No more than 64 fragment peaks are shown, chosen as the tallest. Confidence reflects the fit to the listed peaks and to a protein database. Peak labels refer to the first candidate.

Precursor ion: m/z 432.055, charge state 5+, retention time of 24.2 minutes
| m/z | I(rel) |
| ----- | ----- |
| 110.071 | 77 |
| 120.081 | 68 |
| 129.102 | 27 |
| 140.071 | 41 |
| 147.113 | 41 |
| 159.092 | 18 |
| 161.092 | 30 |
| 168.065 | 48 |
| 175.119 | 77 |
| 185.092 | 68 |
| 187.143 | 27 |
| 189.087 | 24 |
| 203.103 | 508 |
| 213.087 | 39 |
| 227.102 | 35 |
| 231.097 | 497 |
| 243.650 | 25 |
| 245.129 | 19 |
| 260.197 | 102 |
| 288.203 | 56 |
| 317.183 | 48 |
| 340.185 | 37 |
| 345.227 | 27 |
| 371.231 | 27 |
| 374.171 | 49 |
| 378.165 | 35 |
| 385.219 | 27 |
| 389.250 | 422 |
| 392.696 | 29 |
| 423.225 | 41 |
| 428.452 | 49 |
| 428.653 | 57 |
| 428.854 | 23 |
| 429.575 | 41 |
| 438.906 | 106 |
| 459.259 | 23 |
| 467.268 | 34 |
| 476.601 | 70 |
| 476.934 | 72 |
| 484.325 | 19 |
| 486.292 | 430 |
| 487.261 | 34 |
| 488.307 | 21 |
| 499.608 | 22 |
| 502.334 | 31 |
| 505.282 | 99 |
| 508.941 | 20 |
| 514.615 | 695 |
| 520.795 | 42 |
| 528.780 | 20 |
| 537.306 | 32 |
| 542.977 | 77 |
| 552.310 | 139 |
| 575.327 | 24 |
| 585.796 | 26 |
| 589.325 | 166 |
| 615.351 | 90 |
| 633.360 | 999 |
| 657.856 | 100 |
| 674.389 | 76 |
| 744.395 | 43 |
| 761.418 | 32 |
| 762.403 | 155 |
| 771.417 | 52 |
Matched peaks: 110.071 -> imm. H, 175.119 -> y_1+, 288.203 -> y_2+, 385.219 -> b_3+, 389.250 -> y_3+, 428.452 -> p-H2O^5, 428.653 -> p-NH3^5, 428.854 -> p-NH3^5 13C, 438.906 -> b_11+++, 476.601 -> b_12+++, 476.934 -> b_12+++ 13C, 484.325 -> y_4-H2O+, 502.334 -> y_4+, 514.615 -> b_13+++, 520.795 -> b_9++, 552.310 -> b_14+++, 589.325 -> b_10++, 657.856 -> b_11++, 771.417 -> b_13++
Possible identities:
  LRDVGLRTEHHLNLLTIR [0.99]
Explained intensity: 35%
Cleavages seen: 10 of 17
Source protein: TrkA-N domain protein (Amuc_0807, B2UQA5)
Protein positions: 161-178
Order not fixed by the main ion series: L1-D3, V4-E9
Probably co-isolated: TEFPELK, 2+, precursor 432.23. Ions: 147.113 -> y_1+, 231.097 -> b_2+, 260.197 -> y_2+, 378.165 -> b_3+, 486.292 -> y_4+, 633.360 -> y_5+, 762.403 -> y_6+

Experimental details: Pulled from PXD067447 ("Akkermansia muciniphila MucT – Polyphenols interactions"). Sample source (organism): Akkermansia muciniphila ATCC BAA-835. Experimental condition: strain: MucT (ATCC BAA-835); material: cells; medium: basal medium; treatment: vehicle control; time: 12 h. Proteins were proteolysed with trypsin. Instrument used: Orbitrap Exploris 480. Fragmentation used: HCD.